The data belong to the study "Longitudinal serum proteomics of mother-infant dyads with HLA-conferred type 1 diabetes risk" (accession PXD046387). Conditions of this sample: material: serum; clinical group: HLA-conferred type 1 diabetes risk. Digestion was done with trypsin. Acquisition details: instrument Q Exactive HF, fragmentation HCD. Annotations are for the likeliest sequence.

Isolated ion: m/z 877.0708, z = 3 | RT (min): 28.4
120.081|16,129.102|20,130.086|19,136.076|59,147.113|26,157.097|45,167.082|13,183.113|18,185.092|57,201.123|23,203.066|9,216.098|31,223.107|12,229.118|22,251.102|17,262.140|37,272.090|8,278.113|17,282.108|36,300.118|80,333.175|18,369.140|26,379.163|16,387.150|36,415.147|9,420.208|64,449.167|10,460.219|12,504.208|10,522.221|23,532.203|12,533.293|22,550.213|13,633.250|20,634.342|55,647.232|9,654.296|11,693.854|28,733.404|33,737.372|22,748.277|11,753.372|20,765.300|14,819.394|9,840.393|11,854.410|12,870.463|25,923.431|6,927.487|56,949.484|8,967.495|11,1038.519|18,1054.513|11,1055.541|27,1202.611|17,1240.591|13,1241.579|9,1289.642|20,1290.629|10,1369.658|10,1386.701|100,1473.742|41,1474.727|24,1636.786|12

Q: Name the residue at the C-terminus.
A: Lysine, written K.

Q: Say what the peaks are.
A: 120.081 = imm. F, 129.102 = y1-H2O, 130.086 = y1-NH3, 136.076 = imm. Y, 147.113 = y1, 157.097 = internal-PS-CO, 167.082 = internal-PS-H2O, 185.092 = internal-PS, 201.123 = a2, 203.066 = internal-SD, 216.098 = internal-TN, 223.107 = internal-SY-CO, 229.118 = b2, 251.102 = internal-SY, 262.140 = y2, 278.113 = internal-NY, 282.108 = internal-DPS-H2O, 300.118 = internal-DPS, 333.175 = y3, 379.163 = internal-YTN, 387.150 = internal-PSDS, 415.147 = internal-DPSD, 420.208 = y4, 460.219 = internal-PSFQ, 533.293 = y5, 550.213 = internal-PSDSY, 634.342 = y6, 654.296 = internal-PSFQGH, 693.854 = y13++, 733.404 = y7, 737.372 = y14++, 870.463 = y8, 927.487 = y9, 1038.519 = y10-NH3, 1055.541 = y10, 1202.611 = y11, 1289.642 = y12, 1369.658 = y13-NH3, 1386.701 = y13, 1473.742 = y14, 1636.786 = y15

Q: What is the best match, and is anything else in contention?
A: {"IDPSDSYTNYSPSFQGHVTISADK": "99%"}

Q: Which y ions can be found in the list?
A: y1, y2, y3, y4, y5, y6, y7, y8, y9, y10, y11, y12, y13, y14 and y15.

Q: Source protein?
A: Immunoglobulin heavy variable 5-10-1 (IGHV5-10-1, A0A0J9YXX1), residues 70 to 93.